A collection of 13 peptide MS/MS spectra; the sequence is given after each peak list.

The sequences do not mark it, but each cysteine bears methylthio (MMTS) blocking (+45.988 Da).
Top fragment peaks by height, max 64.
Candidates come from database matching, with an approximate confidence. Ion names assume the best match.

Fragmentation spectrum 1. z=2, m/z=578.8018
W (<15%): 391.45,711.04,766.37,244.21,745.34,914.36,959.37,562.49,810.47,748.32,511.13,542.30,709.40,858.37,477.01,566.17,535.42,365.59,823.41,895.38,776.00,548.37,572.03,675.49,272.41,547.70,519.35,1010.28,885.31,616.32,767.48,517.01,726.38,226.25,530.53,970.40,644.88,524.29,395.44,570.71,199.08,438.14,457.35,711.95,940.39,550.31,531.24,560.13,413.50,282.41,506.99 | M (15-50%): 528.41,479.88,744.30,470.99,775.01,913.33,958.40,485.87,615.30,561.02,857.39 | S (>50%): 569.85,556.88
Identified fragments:
y2+: 244.21
y3+: 391.45
y5+: 615.30
y6+: 744.30
y7+: 857.39
y8+: 958.40
y8++: 479.88
b2+: 199.08
b5+: 542.30
b7+: 766.37
b8+: 913.33
y6-H2O+: 726.38
y8-H2O+: 940.39
y8-H2O++: 470.99
b5-H2O+: 524.29
b7-H2O+: 748.32
b8-H2O+: 895.38
y4+ or y9++: 528.41
parent-H2O++: 569.85
y5+ 13C: 616.32
y6+ 13C: 745.34
b7+ 13C: 767.48
y7+ 13C: 858.37
b8+ 13C: 914.36
y8+ 13C: 959.37
Peptide: TPTLESHFPK
Confidence: confident, 99%

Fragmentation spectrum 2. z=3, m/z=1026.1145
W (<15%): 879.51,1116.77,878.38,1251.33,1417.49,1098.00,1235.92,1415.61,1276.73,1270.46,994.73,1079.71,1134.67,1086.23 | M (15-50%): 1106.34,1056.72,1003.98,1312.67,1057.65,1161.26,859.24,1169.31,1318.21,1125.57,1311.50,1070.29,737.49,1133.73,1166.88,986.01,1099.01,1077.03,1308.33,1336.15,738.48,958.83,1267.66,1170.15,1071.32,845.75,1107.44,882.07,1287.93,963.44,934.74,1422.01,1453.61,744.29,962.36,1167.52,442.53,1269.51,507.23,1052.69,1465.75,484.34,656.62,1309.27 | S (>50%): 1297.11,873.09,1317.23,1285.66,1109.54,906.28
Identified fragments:
y5+: 507.23
y9+: 906.28
y11+: 1106.34
y12+: 1269.51
y18++: 1003.98
y20++: 1109.54
y21++: 1166.88
y23++: 1297.11
b7+: 744.29
b8+: 859.24
b10+: 1070.29
b13+: 1417.49
b17++: 986.01
b19++: 1086.23
b22++: 1235.92
b23++: 1285.66
b24++: 1336.15
b26++: 1422.01
b27++: 1465.75
b19-H2O++: 1077.03
b10+ 13C: 1071.32
y11+ 13C: 1107.44
y12+ 13C: 1270.46
Peptide: AADPEPYDPNPSYNFEYSINDAVTGDSK
Confidence: probable, 90%

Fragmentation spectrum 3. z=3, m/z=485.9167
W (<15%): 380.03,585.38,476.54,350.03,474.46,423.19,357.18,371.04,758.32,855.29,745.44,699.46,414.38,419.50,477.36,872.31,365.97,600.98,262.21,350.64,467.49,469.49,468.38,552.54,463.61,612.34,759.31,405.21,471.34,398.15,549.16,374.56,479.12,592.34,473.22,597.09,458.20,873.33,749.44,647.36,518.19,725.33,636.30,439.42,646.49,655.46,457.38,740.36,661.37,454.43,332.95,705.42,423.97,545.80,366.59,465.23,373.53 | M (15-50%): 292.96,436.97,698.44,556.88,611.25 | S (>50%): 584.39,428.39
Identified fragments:
y5+: 584.39
y5++: 292.96
y6+: 698.44
y6++: 350.03
y7++: 423.19
b5+: 611.25
b6+: 758.32
b6++: 380.03
b7+: 872.31
b7++: 436.97
b11++: 655.46
y3-NH3+: 357.18
b7-NH3+: 855.29
y5+ 13C: 585.38
b5+ 13C: 612.34
y6+ 13C: 699.46
b6+ 13C: 759.31
b7+ 13C: 873.33
Peptide: SHAWEFNPLNIK
Confidence: probable, 90%

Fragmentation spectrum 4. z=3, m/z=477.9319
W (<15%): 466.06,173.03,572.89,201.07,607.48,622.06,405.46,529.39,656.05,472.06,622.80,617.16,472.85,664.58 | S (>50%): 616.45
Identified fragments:
y9++: 529.39
y11++: 616.45
b2+: 201.07
y11-H2O++: 607.48
a2+: 173.03
Peptide: SLSSIVEEGNKLR
Confidence: probable, 90%

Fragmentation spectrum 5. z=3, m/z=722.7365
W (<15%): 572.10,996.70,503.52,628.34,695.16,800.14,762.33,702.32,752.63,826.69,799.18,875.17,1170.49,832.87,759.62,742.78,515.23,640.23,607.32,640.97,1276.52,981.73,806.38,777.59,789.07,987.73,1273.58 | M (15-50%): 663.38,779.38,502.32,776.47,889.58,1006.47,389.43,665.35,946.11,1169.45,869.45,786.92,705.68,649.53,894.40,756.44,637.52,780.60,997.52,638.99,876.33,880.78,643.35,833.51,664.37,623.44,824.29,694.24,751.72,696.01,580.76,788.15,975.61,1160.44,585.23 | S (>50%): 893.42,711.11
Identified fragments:
y4+: 502.32
y5+: 665.35
y6+: 779.38
y7+: 893.42
y8+: 1006.47
y9+: 1169.45
y9++: 585.23
y10++: 649.53
y14++: 826.69
b5+: 515.23
b7+: 643.35
b8+: 756.44
b9+: 869.45
b10+: 997.52
b11++: 580.76
b12+: 1273.58
b12++: 637.52
b13++: 694.24
b15++: 832.87
b16++: 889.58
b17++: 946.11
b18++: 996.70
b12-H2O++: 628.34
y6-NH3+ or y12++: 762.33
y7+ 13C: 894.40
y9+ 13C: 1170.49
Peptide: AKSDLGALLQYLNNYLLTR
Confidence: confident, 99%

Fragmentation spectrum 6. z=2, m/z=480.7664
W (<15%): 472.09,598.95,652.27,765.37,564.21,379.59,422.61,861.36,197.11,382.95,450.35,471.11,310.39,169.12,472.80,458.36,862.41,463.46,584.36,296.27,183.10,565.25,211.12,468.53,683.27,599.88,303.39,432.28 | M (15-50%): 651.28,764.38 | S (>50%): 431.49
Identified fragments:
y3+: 450.35
y4+: 564.21
y5+: 651.28
y6+: 764.38
y6++: 382.95
y7+: 861.36
y7++: 431.49
b2+: 197.11
b3+: 310.39
a2+: 169.12
y4+ 13C: 565.25
y5+ 13C: 652.27
y6+ 13C: 765.37
y7+ 13C: 862.41
Peptide: VPISNFQR
Confidence: confident, 99%

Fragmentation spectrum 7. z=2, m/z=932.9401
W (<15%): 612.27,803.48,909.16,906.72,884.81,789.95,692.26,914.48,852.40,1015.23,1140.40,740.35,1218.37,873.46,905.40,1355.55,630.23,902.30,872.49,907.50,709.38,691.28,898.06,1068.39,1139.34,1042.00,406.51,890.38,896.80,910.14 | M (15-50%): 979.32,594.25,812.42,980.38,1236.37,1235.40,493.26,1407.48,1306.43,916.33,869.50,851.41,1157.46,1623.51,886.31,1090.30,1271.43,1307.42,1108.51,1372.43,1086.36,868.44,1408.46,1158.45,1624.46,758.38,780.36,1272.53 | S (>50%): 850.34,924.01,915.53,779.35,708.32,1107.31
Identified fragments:
y4+: 493.26
y5+: 594.25
y6+: 708.32
y7+: 779.35
y8+: 850.34
y9+: 979.32
y10+: 1107.31
y11+: 1235.40
y12+: 1306.43
y13+: 1407.48
y15+: 1623.51
y15++: 812.42
b6+: 630.23
b7+: 758.38
b8+: 886.31
b9+: 1015.23
b10+: 1086.36
b11+: 1157.46
b12+: 1271.43
b13+: 1372.43
y6-NH3+: 691.28
y10-NH3+: 1090.30
y11-NH3+: 1218.37
b6-H2O+: 612.27
b7-H2O+: 740.35
b8-H2O+: 868.44
b10-H2O+: 1068.39
b11-H2O+: 1139.34
b11-NH3+: 1140.40
b13-NH3+: 1355.55
parent-H2O++: 924.01
y6+ 13C: 709.38
y7+ 13C: 780.36
y8+ 13C: 851.41
y10+ 13C: 1108.51
b11+ 13C: 1158.45
b12+ 13C: 1272.53
y12+ 13C: 1307.42
y13+ 13C: 1408.46
y15+ 13C: 1624.46
Peptide: LQSETAQQEAANTSMQK
Confidence: confident, 99%

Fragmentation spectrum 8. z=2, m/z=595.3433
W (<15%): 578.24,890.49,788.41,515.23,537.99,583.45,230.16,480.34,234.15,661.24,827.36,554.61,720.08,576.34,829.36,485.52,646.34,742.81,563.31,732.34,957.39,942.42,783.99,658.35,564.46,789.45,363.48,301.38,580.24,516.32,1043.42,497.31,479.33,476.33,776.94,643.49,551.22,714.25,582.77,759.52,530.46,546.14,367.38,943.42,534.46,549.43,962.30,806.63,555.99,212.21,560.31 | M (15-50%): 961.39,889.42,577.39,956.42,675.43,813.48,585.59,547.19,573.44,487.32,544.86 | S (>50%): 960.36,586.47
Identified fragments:
y2+: 234.15
y4+: 476.33
y5+: 547.19
y6+: 675.43
y7+: 788.41
y8+: 889.42
y9+: 960.36
y10++: 544.86
b2+: 230.16
b5+: 515.23
b6+: 643.49
b7+: 714.25
b8+: 827.36
b9+: 956.42
b10+: 1043.42
y6-NH3+: 658.35
y9-H2O+: 942.42
b2-H2O+: 212.21
b5-H2O+: 497.31
parent-H2O++: 586.47
b5+ 13C: 516.32
y7+ 13C: 789.45
y8+ 13C: 890.49
b9+ 13C: 957.39
y9+ 13C: 961.39
Peptide: TKATIQALESK
Confidence: confident, 99%

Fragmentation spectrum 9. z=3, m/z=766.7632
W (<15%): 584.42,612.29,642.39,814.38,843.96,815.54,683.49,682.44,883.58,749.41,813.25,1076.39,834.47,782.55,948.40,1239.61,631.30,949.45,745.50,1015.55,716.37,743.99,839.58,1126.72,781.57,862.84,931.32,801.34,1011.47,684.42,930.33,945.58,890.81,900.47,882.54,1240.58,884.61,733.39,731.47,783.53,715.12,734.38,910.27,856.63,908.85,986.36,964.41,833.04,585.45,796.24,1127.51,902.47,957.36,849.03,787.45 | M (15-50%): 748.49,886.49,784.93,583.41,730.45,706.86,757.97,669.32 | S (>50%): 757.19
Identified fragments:
y6+: 612.29
y7+: 669.32
y8+: 782.55
y9+: 839.58
y13++: 642.39
y14++: 706.86
y16++: 784.93
y17++: 834.47
b6+: 631.30
b7+: 730.45
b8+: 787.45
b9+: 886.49
b10+: 1015.55
b17++: 843.96
b22++: 1076.39
b18-H2O++: 883.58
b7+ 13C: 731.47
y8+ 13C: 783.53
Peptide: LVAYAIVGVEPSIM(ox)GIGPSPAIK
Confidence: confident, 99%

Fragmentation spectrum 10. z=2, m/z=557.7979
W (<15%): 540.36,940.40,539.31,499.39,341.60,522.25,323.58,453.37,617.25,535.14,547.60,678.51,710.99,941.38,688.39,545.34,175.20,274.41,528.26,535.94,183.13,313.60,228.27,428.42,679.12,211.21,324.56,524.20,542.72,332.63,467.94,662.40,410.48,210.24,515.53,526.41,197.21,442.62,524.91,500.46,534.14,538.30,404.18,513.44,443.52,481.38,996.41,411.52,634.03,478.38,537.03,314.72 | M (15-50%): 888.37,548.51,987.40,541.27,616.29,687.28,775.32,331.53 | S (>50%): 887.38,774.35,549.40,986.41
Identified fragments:
y1+: 175.20
y3+: 453.37
y4+: 616.29
y5+: 687.28
y6+: 774.35
y7+: 887.38
y8+: 986.41
b2+: 228.27
b4+: 428.42
b5+: 499.39
b6+: 662.40
b8+: 940.40
b2-H2O+: 210.24
b2-NH3+: 211.21
b5-H2O+: 481.38
parent-H2O++: 548.51
b5+ 13C: 500.46
y4+ 13C: 617.25
y5+ 13C: 688.39
y6+ 13C: 775.32
y7+ 13C: 888.37
b8+ 13C: 941.38
y8+ 13C: 987.40
Peptide: KVISAYYDR
Confidence: confident, 99%

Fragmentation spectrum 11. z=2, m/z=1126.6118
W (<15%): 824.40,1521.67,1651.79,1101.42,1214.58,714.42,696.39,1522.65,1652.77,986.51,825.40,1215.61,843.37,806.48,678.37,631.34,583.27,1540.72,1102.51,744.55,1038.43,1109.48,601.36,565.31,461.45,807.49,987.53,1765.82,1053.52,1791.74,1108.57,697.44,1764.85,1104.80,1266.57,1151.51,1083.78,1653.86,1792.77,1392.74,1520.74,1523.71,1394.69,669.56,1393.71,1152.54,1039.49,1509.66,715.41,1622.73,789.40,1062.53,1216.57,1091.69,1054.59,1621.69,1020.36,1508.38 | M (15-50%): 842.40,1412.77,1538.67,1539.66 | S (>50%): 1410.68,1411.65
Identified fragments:
y6+: 631.34
y7+: 744.55
y9+: 986.51
y10+: 1101.42
y11+: 1214.58
y13+: 1410.68
y14+: 1538.67
y15+: 1651.79
y16+: 1764.85
b8+: 601.36
b9+: 714.42
b10+: 842.40
b12+: 1038.43
b13+: 1151.51
b14+: 1266.57
b17+: 1621.69
b19+: 1791.74
y13-H2O+: 1392.74
y14-H2O+: 1520.74
y14-NH3+: 1521.67
b8-H2O+: 583.27
b9-H2O+: 696.39
b10-H2O+: 824.40
b9-H2O+ 13C: 697.44
b9+ 13C: 715.41
b10+ 13C: 843.37
y9+ 13C: 987.53
b12+ 13C: 1039.49
y10+ 13C: 1102.51
b13+ 13C: 1152.54
y11+ 13C: 1215.61
y13+ 13C: 1411.65
y14-NH3+ 13C: 1522.65
y14+ 13C: 1539.66
b17+ 13C: 1622.73
y15+ 13C: 1652.77
y16+ 13C: 1765.82
b19+ 13C: 1792.77
Peptide: AGGSSGALLQPVLDNQLGLSNIK
Confidence: confident, 99%

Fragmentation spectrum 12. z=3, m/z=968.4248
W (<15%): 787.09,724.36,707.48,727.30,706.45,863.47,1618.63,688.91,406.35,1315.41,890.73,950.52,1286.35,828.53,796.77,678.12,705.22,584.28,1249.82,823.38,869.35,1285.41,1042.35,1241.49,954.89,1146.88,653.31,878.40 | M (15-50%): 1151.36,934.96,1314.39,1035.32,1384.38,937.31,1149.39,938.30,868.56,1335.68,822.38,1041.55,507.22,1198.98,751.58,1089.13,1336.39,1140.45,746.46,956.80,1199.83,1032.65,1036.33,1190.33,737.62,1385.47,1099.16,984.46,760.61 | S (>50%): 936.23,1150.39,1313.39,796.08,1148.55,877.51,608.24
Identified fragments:
y5+: 507.22
y6+: 608.24
y7+: 707.48
y8+: 822.38
y9+: 936.23
y11+: 1150.39
y12+: 1313.39
y13+: 1384.38
y15+: 1618.63
y20++: 1089.13
y21++: 1146.88
b6+: 727.30
b11+: 1285.41
b13++: 760.61
b14++: 796.08
b15++: 877.51
b17++: 984.46
b18++: 1041.55
b19++: 1099.16
b20++: 1148.55
b21++: 1198.98
b22++: 1249.82
b24++: 1335.68
y17++ or b16++: 934.96
y10+ or b9+: 1035.32
y8+ 13C: 823.38
y9+ 13C: 937.31
y11+ 13C: 1151.36
y12+ 13C: 1314.39
y13+ 13C: 1385.47
Peptide: VDPYHDPNPSYSFAYDVNDVTTGDSK
Confidence: confident, 99%

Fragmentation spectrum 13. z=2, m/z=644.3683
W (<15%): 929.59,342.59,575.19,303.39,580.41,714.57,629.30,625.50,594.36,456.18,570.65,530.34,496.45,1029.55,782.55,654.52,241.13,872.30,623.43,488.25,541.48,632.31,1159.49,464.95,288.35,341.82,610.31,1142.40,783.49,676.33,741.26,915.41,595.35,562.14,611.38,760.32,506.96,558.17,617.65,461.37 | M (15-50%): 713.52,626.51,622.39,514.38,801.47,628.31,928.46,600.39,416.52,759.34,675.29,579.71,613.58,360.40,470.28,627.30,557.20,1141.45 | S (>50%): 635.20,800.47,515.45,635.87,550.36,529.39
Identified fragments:
y2+: 303.39
y3+: 416.52
y4+: 529.39
y6+: 713.52
y7+: 800.47
y8+: 928.46
y8++: 464.95
y9+: 1029.55
y9++: 515.45
b4+: 488.25
b5+: 575.19
b7+: 759.34
b8+: 872.30
b10+: 1141.45
y5-NH3+: 625.50
y7-H2O+: 782.55
b2-H2O+: 241.13
b4-H2O+: 470.28
b5-H2O+: 557.20
b6-H2O+: 628.31
b7-H2O+: 741.26
parent-H2O++: 635.20
y4+ 13C: 530.34
b6-H2O+ 13C: 629.30
y6+ 13C: 714.57
b7+ 13C: 760.32
y7+ 13C: 801.47
y8+ 13C: 929.59
b10+ 13C: 1142.40
Peptide: (ac)-SETQSALLLRK
Confidence: confident, 99%

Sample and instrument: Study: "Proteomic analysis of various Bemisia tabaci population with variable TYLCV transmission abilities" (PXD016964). Source organism: Bemisia tabaci. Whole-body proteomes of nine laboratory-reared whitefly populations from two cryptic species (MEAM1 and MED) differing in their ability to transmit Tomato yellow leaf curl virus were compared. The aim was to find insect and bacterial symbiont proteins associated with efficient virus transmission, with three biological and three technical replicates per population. The digestion used trypsin. Instrument used: LTQ Orbitrap Velos. Fragment m/z values are accurate only to about 0.5.